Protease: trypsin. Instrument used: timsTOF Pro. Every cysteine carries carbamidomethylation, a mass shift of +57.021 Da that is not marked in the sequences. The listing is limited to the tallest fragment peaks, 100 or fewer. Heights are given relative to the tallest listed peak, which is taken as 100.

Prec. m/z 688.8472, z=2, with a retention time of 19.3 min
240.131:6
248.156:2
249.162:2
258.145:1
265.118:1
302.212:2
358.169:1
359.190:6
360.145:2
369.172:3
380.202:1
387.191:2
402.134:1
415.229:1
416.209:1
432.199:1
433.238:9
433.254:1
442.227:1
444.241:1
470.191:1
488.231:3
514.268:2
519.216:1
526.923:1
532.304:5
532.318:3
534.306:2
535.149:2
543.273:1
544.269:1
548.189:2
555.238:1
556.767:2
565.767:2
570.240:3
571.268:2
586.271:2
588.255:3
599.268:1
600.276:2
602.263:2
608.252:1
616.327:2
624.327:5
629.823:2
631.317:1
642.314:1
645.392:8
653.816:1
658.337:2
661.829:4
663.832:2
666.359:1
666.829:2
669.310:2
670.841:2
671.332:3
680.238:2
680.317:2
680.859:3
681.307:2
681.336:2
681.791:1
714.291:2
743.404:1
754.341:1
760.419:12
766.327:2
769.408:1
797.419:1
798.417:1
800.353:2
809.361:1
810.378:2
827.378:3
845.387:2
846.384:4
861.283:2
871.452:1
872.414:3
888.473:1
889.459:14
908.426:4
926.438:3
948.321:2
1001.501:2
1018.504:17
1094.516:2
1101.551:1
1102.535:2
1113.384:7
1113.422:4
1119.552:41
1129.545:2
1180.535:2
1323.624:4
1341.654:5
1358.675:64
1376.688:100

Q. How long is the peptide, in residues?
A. Residue count: 12.

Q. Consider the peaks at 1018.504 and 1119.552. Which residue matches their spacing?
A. Gap: 101.048 | Match: threonine (T) | Residue mass: 101.048

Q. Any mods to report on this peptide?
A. No, nothing to report.

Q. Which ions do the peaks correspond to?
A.
m/z 248.16: y2 +TK
m/z 433.24: y4 +NA
m/z 532.30: y5 +V
m/z 645.39: y6 +L
m/z 760.42: y7 +D
m/z 889.46: y8 +E
m/z 1018.50: y9 +E
m/z 1119.55: y10 +T
m/z 624.33: y11^2 +K
m/z 258.15: b2 +EK
m/z 359.19: b3 +T
m/z 488.23: b4 +E
m/z 845.39: b7 +EDL
m/z 1129.55: b10 +VNA
m/z 415.23: y4-18
m/z 416.21: y4-17
m/z 743.40: y7-17
m/z 871.45: y8-18
m/z 1101.55: y10-18
m/z 1102.54: y10-17
m/z 240.13: b2-18
m/z 599.27: b5-18
m/z 714.29: b6-18
m/z 827.38: b7-18
m/z 926.44: b8-18
m/z 556.77: b10-17^2
m/z 1376.69: precursor
m/z 442.23: int(DLVN)

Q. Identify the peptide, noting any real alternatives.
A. EKTEEDLVNATK
Confidence: 99%

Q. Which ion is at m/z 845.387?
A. Peak at m/z 845.387, assigned b7: the first 7 residues (EKTEEDL), charge 1+.